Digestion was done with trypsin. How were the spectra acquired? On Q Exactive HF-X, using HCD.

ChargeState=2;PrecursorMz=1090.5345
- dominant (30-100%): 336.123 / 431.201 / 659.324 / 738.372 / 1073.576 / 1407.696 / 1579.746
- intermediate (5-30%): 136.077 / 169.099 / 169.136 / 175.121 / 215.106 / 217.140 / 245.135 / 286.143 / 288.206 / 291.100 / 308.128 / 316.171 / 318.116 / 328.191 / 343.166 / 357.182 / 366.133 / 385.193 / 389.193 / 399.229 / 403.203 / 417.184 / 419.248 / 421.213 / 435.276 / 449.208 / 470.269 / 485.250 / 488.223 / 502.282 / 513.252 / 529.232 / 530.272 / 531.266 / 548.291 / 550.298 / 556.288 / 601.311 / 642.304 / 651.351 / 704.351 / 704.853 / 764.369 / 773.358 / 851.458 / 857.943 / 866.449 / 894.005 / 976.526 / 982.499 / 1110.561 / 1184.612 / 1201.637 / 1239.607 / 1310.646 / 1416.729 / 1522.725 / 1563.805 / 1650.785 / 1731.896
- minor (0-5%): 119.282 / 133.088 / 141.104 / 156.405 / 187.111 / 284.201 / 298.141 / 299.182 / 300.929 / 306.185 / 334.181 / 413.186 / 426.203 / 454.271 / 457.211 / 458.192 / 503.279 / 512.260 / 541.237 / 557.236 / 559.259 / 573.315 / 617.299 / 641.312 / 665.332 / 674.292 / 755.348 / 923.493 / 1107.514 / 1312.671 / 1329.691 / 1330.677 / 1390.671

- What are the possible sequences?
  LMADVAGDPAEQMISTMMLR
Probability: 99%
Competing matches: nothing close

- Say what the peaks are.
  175.121: y1, 288.206: y2, 419.248: y3, 738.372: y6, 851.458: y7, 982.499: y8, 1110.561: y9, 1239.607: y10, 1310.646: y11, 1407.696: y12, 704.351: y12 2+, 1522.725: y13, 1579.746: y14, 1650.785: y15, 245.135: b2, 316.171: b3, 431.201: b4, 530.272: b5, 601.311: b6, 773.358: b8, 1390.671: y12-NH3, 413.186: b4-H2O, 512.260: b5-H2O, 755.348: b8-H2O, 217.140: a2, 403.203: a4, 573.315: a6, 286.143: internal ADV, 298.141: internal PAE, 318.116: internal MAD, 343.166: internal DVAG, 357.182: internal ADVA, 417.184: internal MADV, 426.203: internal PAEQ, 704.853: y12 2+ isotope

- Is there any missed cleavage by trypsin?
  No.

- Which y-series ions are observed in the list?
  y1, y2, y3, y6, y7, y8, y9, y10, y11, y12, y13, y14 and y15.

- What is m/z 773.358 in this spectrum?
  That peak, m/z 773.358, is b8: the first 8 residues (LMADVAGD), charge 1+.

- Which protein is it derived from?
  Ribonuclease R (rnr, A0AB35FX91, Leuconostoc gelidum), residues 517 to 536; the same sequence is also encoded elsewhere (other genes: 1).